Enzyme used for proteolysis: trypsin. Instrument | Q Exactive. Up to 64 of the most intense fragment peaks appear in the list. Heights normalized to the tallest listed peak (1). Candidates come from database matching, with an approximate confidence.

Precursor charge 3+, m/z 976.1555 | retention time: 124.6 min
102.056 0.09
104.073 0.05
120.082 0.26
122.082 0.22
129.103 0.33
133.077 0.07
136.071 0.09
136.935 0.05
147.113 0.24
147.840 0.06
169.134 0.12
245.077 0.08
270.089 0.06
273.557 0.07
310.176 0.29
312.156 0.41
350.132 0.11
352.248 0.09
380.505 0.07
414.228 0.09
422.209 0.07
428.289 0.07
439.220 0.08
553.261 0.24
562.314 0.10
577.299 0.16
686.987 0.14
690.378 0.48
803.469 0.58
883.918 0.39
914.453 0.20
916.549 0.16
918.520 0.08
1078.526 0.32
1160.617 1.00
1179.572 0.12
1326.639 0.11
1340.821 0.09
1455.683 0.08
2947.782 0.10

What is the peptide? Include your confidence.
KGYEVLLLEDPVDEFTFQHLNEYK
ID confidence: almost certain
Close rivals: n/a

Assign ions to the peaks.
[(147.113, "y1 +K"), (310.176, "y2 +Y"), (439.220, "y3 +E"), (553.261, "y4 +N"), (1078.526, "y8"), (1179.572, "y9 +T"), (1326.639, "y10 +F"), (1455.683, "y11 +E"), (883.918, "y14++ +PVD"), (577.299, "b5"), (690.378, "b6 +L"), (803.469, "b7 +L"), (916.549, "b8 +L"), (1160.617, "b10 +ED"), (129.103, "y1-H2O"), (914.453, "y7-NH3"), (245.077, "ED internal"), (312.156, "DPV internal"), (350.132, "GYE internal"), (102.056, "E immonium"), (120.082, "F immonium")]

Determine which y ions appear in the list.
y1, y2, y3, y4, y8, y9, y10, y11 and y14.

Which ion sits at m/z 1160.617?
m/z 1160.617 is b10: the first 10 residues (KGYEVLLLED), charge 1+.